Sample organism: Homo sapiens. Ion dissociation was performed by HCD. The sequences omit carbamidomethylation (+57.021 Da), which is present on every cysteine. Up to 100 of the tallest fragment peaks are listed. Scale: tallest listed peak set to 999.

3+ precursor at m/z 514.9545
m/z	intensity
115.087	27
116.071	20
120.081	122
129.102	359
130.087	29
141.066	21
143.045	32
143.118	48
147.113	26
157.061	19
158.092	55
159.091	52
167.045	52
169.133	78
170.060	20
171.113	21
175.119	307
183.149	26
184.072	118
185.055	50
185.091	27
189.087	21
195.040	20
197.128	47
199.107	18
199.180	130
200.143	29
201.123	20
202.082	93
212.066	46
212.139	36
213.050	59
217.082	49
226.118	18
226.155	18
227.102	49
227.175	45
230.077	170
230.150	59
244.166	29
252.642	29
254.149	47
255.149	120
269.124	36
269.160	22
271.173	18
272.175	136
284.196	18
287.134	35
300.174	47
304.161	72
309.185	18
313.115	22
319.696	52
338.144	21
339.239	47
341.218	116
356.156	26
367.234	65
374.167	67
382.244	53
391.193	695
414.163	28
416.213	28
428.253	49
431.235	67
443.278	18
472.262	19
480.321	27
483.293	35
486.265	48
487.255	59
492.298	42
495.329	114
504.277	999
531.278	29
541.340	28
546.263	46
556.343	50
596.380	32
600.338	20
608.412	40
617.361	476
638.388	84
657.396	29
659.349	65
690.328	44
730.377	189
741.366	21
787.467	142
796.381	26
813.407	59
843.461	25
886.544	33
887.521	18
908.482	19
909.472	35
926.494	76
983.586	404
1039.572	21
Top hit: NDTTKPVGLLLSER, probability 99%
Modifications: none
Elemental formula: C66H115N19O23
Precursor mass error: +0.2 ppm
Bonds covered: 10 of 13
Source protein: BRCA2 and CDKN1A-interacting protein (BCCIP, Q9P287)
Residues: 170-183
Taxon: Homo sapiens
Observed mass: 1541.842 Da
Explained peaks: 143.12 internal GL-CO | 158.09 y1-NH3 | 169.13 internal PV-CO | 171.11 internal GL | 175.12 y1 | 189.09 internal DT-CO | 197.13 internal PV | 199.18 internal LL-CO | 201.12 internal LS | 202.08 a2 | 212.07 b2-H2O | 212.14 internal TK-H2O | 213.05 b2-NH3 | 217.08 internal DT | 226.16 internal KP | 227.18 internal LL | 230.08 b2 | 230.15 internal TK | 252.64 y4++ | 254.15 internal PVG | 284.20 internal GLL | 287.13 y2-NH3 | 304.16 y2 | 309.19 y5++ | 313.12 b3-H2O | 367.23 internal PVGL | 374.17 y3-NH3 | 382.24 internal KPVG | 391.19 y3 | 414.16 b4-H2O | 428.25 internal TTKP | 480.32 internal PVGLL | 483.29 y9-H2O++ | 486.27 y4-H2O | 487.26 y4-NH3 | 492.30 y9++ | 504.28 y4 | 556.34 y10++ | 600.34 y5-NH3 | 617.36 y5 | 657.40 y12++ | 787.47 y7 | 796.38 b8-NH3 | 813.41 b8 | 908.48 b9-H2O | 909.47 b9-NH3 | 926.49 b9 | 983.59 y9 | 1039.57 b10